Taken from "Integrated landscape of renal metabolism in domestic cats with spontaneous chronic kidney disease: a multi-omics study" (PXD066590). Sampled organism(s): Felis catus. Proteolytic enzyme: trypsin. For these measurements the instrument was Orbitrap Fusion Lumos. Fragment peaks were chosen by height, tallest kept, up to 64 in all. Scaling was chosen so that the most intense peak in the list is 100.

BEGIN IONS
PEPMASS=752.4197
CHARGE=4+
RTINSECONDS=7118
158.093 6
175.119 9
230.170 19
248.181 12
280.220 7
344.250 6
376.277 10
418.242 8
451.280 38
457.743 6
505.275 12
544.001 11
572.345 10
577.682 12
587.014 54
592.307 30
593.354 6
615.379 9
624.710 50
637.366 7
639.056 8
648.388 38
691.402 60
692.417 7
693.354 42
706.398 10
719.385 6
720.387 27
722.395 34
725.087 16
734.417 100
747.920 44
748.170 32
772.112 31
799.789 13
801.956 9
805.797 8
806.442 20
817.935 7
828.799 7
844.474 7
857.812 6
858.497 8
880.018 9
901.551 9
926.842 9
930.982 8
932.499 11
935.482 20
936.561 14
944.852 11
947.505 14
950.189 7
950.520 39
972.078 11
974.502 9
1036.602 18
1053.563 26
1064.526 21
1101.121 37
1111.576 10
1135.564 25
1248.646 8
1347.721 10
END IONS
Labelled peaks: {"158.093": "y1-NH3", "175.119": "y1", "230.170": "whole tag", "418.242": "y4", "451.280": "b4^2+", "505.275": "y5", "544.001": "b8^3+", "572.345": "b6^2+", "587.014": "b9^3+", "592.307": "y6", "624.710": "b10^3+", "648.388": "b11^3+", "691.402": "b12^3+", "693.354": "y7", "734.417": "b13^3+", "747.920": "parent-H2O^4+", "748.170": "parent-NH3^4+", "772.112": "b14^3+", "805.797": "b15^3+", "806.442": "y8", "880.018": "b9^2+", "901.551": "b4", "932.499": "y15^2+", "935.482": "y9", "936.561": "b10^2+", "944.852": "b20^3+", "972.078": "b11^2+", "1036.602": "b12^2+", "1053.563": "y17^2+", "1064.526": "y10", "1101.121": "b13^2+", "1135.564": "y11", "1248.646": "y12"}
ID: (tmt)-K(tmt)QADLEK(tmt)EELAEELTSSVSGR (confidence 99%)
Modified residues: a TMT 6/10/11-plex tag on the N-terminus, a TMT 6/10/11-plex tag on K1 and a TMT 6/10/11-plex tag on K7
Formula: C120[13C]12H223N30[15N]3O45
Calculated mass: 3005.6489 Da
Precursor mass error: +0.2 ppm
Matched intensity: 71%
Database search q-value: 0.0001
From protein: Myosin heavy chain 11 (MYH11, A0ABI7XLU1)
Residues: 1711-1731
Precursor neutral mass: 3005.650 Da